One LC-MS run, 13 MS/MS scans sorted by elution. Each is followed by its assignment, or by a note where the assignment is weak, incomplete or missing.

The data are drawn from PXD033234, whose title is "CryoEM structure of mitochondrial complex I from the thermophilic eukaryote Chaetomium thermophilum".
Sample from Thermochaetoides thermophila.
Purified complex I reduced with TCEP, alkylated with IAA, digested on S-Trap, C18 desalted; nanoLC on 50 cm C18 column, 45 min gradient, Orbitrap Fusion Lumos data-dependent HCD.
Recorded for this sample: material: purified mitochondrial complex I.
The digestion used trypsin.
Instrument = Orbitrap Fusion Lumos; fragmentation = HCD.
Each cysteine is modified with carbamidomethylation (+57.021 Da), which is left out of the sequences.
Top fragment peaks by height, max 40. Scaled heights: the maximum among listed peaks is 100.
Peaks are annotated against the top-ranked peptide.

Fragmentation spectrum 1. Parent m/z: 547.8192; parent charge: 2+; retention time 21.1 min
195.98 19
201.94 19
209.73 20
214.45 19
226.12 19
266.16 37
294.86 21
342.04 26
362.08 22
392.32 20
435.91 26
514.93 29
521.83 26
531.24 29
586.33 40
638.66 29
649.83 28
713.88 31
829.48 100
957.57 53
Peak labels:
m/z 829.48: y8
m/z 957.57: y9
m/z 266.16: b2
Suggested sequence: HKEAAAQVLK (0.60); else anything else (0.40)
Observed mass: 1093.624 Da

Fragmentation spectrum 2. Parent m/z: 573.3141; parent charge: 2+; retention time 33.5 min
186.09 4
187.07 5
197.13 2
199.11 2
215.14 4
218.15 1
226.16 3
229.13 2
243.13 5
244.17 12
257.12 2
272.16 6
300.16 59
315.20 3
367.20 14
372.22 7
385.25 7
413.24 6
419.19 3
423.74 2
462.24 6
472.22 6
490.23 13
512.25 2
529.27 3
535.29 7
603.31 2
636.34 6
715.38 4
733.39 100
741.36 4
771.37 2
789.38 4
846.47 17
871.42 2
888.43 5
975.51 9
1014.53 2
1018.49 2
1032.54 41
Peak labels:
m/z 244.17: y2
m/z 315.20: y3
m/z 372.22: y4
m/z 535.29: y5
m/z 636.34: y6
m/z 733.39: y7
m/z 367.20: y7++
m/z 846.47: y8
m/z 423.74: y8++
m/z 975.51: y9
m/z 1032.54: y10
m/z 300.16: b3
m/z 413.24: b4
m/z 226.16: y2-H2O
m/z 715.38: y7-H2O
m/z 1014.53: y10-H2O
m/z 272.16: a3
m/z 385.25: a4
m/z 187.07: int(GE)
m/z 199.11: int(PT)
m/z 215.14: int(EL-CO)
m/z 243.13: int(EL)
m/z 419.19: int(PTYG)
m/z 490.23: int(PTYGA)
Suggested sequence: IGELPTYGAPK (0.99)
Molecular formula: C53H84N12O16
Share of listed intensity explained: 88%
Cleavages seen: 9 of 10
Observed mass: 1144.614 Da
Probably mixed in: GAGAFTQYMAK (2+, m/z 572.78): b3 186.09, y2 218.15, b4 257.12, y4 512.25, y6 741.36, y7 888.43

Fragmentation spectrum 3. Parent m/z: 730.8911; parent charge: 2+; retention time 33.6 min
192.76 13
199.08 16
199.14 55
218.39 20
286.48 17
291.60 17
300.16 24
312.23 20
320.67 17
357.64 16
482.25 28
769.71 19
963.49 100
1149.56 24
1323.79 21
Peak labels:
m/z 963.49: y9
m/z 482.25: y9++
m/z 1149.56: y11
m/z 199.14: b2
m/z 312.23: b3
m/z 300.16: int(LAD)
Suggested sequence: VVLADPQGSGLYNK (0.60); else anything else (0.40)
Observed mass: 1459.768 Da

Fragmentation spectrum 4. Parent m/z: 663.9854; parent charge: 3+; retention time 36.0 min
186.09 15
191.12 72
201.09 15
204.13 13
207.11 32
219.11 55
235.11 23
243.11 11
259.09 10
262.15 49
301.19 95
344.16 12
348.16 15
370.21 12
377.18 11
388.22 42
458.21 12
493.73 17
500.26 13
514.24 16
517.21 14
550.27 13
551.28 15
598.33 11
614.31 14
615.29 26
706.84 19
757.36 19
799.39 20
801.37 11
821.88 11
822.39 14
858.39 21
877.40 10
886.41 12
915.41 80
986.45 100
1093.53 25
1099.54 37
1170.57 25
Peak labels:
m/z 500.26: y4
m/z 614.31: y5
m/z 799.39: y7
m/z 886.41: y15-H2O++
Suggested sequence: TVHDLFEYSVGQNPNNR (0.60); else anything else (0.40)
Observed mass: 1988.934 Da
Probably mixed in: FAEETGGQALAGGWTHDSR (3+, m/z 663.97): b2 219.11, y2 262.15, b3 348.16, y3 377.18, y4 514.24, y8 915.41, y9 986.45, y10 1099.54, y11 1170.57

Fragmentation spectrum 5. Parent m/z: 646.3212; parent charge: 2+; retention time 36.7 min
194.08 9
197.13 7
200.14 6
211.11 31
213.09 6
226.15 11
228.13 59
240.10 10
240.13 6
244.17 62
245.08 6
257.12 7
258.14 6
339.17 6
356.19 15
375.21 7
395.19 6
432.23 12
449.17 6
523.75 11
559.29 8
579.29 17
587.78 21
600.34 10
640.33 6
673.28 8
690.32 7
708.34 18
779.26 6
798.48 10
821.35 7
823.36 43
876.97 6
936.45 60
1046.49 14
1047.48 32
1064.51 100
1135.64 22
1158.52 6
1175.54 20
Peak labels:
m/z 244.17: y2
m/z 375.21: y3
m/z 432.23: y4
m/z 579.29: y5
m/z 708.34: y6
m/z 823.36: y7
m/z 936.45: y8
m/z 1064.51: y9
m/z 228.13: b2
m/z 356.19: b3
m/z 226.15: y2-H2O
m/z 1046.49: y9-H2O
m/z 1047.48: y9-NH3
m/z 523.75: y9-H2O++
m/z 1175.54: y10-NH3
m/z 587.78: y10-H2O++
m/z 211.11: b2-NH3
m/z 339.17: b3-NH3
m/z 200.14: a2
m/z 245.08: int(DE)
m/z 257.12: int(QQ)
m/z 449.17: int(DEFG)
Suggested sequence: VQQLDEFGMPK (0.99)
Molecular formula: C57H90N14O18S
Share of listed intensity explained: 80%
Cleavages seen: 8 of 10
Observed mass: 1290.628 Da

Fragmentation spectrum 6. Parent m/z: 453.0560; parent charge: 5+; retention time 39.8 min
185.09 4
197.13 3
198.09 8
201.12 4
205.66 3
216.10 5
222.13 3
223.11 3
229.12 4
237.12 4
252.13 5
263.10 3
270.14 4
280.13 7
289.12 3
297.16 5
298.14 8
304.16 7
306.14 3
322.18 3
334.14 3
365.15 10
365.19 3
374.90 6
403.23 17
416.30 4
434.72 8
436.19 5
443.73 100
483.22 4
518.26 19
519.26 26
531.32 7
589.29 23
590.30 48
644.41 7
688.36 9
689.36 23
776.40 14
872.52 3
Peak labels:
m/z 416.30: y3
m/z 531.32: y4
m/z 644.41: y5
m/z 872.52: y7
Suggested sequence: LKPVEADIGHESIEVLDKIR (0.60); else anything else (0.40)
Observed mass: 2260.244 Da

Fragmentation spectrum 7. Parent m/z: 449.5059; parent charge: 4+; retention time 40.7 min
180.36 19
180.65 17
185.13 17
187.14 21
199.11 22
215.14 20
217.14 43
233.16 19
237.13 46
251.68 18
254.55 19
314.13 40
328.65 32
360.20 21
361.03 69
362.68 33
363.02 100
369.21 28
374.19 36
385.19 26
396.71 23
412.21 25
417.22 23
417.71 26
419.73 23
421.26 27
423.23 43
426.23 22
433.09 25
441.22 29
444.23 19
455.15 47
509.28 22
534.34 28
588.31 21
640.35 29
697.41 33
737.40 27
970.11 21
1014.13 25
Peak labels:
m/z 640.35: y6
m/z 737.40: y7
m/z 369.21: y7++
m/z 419.73: y8++
m/z 237.13: b2
m/z 421.26: b4
m/z 534.34: b5
m/z 697.41: b6
m/z 360.20: y7-H2O++
Suggested sequence: VHALLYFITPTGHGLR (0.90)
Molecular formula: C85H131N23O20
Share of listed intensity explained: 22%
Cleavages seen: 7 of 15
Observed mass: 1793.994 Da

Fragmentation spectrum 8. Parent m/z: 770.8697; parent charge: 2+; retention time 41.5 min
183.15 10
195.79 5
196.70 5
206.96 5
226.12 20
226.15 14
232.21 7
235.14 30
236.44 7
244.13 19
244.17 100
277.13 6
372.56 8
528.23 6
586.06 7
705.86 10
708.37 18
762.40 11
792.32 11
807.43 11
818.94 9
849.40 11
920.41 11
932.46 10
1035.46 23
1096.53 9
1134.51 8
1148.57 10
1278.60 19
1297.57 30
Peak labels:
m/z 244.17: y2
m/z 849.40: y7
m/z 1278.60: y10
m/z 1297.57: b10
m/z 226.15: y2-H2O
m/z 235.14: a2
m/z 244.13: int(DK)
Suggested sequence: YVDKWDDLFDPK (0.90)
Molecular formula: C73H101N15O22
Share of listed intensity explained: 50%
Cleavages seen: 3 of 11
Observed mass: 1539.725 Da

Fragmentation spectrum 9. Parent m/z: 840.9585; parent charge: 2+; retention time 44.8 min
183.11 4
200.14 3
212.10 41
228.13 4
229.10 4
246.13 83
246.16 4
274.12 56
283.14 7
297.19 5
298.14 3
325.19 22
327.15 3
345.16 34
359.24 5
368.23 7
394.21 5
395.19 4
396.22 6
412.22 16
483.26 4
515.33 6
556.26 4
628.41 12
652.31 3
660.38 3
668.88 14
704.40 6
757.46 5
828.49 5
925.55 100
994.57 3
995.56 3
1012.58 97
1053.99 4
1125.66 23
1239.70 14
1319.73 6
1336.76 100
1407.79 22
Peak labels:
m/z 246.16: y2
m/z 359.24: y3
m/z 515.33: y5
m/z 628.41: y6
m/z 757.46: y7
m/z 828.49: y8
m/z 925.55: y9
m/z 1012.58: y10
m/z 1125.66: y11
m/z 1239.70: y12
m/z 1336.76: y13
m/z 668.88: y13++
m/z 1407.79: y14
m/z 704.40: y14++
m/z 274.12: b2
m/z 345.16: b3
m/z 556.26: b5
m/z 994.57: y10-H2O
m/z 995.56: y10-NH3
m/z 1319.73: y13-NH3
m/z 327.15: b3-H2O
m/z 652.31: b6-NH3
m/z 246.13: a2
m/z 200.14: int(NI-CO)
m/z 212.10: int(PN)
m/z 228.13: int(NI)
m/z 283.14: int(APN)
m/z 298.14: int(PAE)
m/z 325.19: int(PNI)
m/z 396.22: int(IAPN)
m/z 412.22: int(PNIS)
Suggested sequence: CIAPNISPAEIGVLAR (0.99)
Molecular formula: C73H125N21O22S
Share of listed intensity explained: 95%
Cleavages seen: 12 of 15
Observed mass: 1679.902 Da

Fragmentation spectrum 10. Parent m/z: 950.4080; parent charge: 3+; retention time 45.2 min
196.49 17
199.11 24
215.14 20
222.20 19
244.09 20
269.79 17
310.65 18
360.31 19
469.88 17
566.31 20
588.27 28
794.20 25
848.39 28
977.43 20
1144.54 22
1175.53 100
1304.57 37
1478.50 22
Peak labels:
m/z 848.39: y7
m/z 977.43: y8
m/z 1175.53: y10
m/z 588.27: y10++
m/z 1304.57: y11
m/z 199.11: int(PT)
m/z 244.09: int(EN)
Suggested sequence: SLDGEEDWTYSYVEPTEDENALMR (0.60); else anything else (0.40)
Observed mass: 2848.202 Da

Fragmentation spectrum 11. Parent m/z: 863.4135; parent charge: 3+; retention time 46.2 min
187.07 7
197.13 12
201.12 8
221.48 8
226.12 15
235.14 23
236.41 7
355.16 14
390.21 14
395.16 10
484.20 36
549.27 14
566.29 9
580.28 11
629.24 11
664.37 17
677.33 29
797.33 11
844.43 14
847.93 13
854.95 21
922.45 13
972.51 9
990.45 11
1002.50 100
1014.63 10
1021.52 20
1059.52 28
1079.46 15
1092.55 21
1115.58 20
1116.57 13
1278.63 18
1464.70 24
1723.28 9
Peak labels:
m/z 390.21: y3
m/z 1002.50: y8
m/z 1115.58: y9
m/z 847.93: y14++
m/z 187.07: b2
m/z 484.20: b5
m/z 797.33: b8
m/z 395.16: b4-H2O
m/z 355.16: int(PEQ)
m/z 549.27: int(PPPEQ)
m/z 580.28: int(PPEQQ)
Suggested sequence: EGEPAPDTPPPEQQLPVETWWGK (0.90)
Molecular formula: C118H170N28O38
Share of listed intensity explained: 40%
Cleavages seen: 7 of 22
Observed mass: 2587.219 Da

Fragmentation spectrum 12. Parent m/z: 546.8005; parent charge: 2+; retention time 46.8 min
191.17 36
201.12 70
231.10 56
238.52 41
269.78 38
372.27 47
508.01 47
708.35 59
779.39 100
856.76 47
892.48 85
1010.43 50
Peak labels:
m/z 708.35: y6
m/z 779.39: y7
m/z 892.48: y8
m/z 201.12: b2
Suggested sequence: SLLAIFDGEK (0.90)
Molecular formula: C50H81N11O16
Share of listed intensity explained: 46%
Cleavages seen: 3 of 9
Observed mass: 1091.586 Da

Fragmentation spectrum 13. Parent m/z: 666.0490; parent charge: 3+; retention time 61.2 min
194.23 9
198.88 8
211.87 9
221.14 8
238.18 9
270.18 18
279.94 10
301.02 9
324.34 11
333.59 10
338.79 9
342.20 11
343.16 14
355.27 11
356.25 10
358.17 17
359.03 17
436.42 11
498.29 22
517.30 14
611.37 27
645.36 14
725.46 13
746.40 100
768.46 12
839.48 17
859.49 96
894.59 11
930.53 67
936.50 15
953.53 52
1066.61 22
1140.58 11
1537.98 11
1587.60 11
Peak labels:
m/z 517.30: y4
m/z 645.36: y5
m/z 746.40: y6
m/z 859.49: y7
m/z 930.53: y8
m/z 270.18: b3
m/z 498.29: b5
m/z 611.37: b6
m/z 839.48: b8
m/z 953.53: b9
m/z 1066.61: b10
m/z 936.50: b9-NH3
m/z 342.20: int(LDL)
m/z 343.16: int(LDN)
m/z 358.17: int(TQQ)
Suggested sequence: LGVLDLLDNLALTQQLEK (0.99)
Molecular formula: C89H154N22O29
Share of listed intensity explained: 70%
Cleavages seen: 10 of 17
Observed mass: 1995.125 Da